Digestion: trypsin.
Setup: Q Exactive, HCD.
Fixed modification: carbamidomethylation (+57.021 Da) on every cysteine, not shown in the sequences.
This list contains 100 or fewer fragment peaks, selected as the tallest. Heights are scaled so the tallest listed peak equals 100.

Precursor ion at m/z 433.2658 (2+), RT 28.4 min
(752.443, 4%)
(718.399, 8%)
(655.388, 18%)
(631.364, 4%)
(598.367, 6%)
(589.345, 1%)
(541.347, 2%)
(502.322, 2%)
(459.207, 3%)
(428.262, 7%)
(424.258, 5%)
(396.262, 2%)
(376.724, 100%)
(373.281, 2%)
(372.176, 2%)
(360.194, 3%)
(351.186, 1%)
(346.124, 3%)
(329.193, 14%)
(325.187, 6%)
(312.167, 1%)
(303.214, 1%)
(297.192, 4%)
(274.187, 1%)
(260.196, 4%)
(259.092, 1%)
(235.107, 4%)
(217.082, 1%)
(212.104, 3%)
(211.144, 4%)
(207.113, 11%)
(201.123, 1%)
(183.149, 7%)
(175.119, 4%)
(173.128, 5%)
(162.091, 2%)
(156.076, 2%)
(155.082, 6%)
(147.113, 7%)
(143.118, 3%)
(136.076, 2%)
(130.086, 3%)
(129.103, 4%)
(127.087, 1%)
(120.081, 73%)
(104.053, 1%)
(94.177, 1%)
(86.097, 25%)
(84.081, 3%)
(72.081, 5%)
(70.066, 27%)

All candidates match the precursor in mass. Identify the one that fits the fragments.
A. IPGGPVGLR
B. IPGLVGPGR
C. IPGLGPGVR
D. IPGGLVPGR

Answer: D

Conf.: 0.99
Fragment matches: 70.066 Imm-P; 72.081 Imm-V; 86.097 Imm-L/I; 127.087 int. PG-CO; 155.082 int. PG; 175.119 y1; 183.149 a2; 211.144 b2; 212.104 int. PGG; 297.192 a4; 312.167 y3-NH3; 325.187 b4; 329.193 y3; 376.724 y8++; 424.258 parent-H2O++; 428.262 y4; 541.347 y5; 598.367 y6; 655.388 y7; 752.443 y8
Probable second peptide in the scan: FSEELIK, charge 2, m/z 433.24; its peaks: 147.113 y1; 235.107 b2; 260.196 y2; 373.281 y3; 502.322 y4; 631.364 y5; 718.399 y6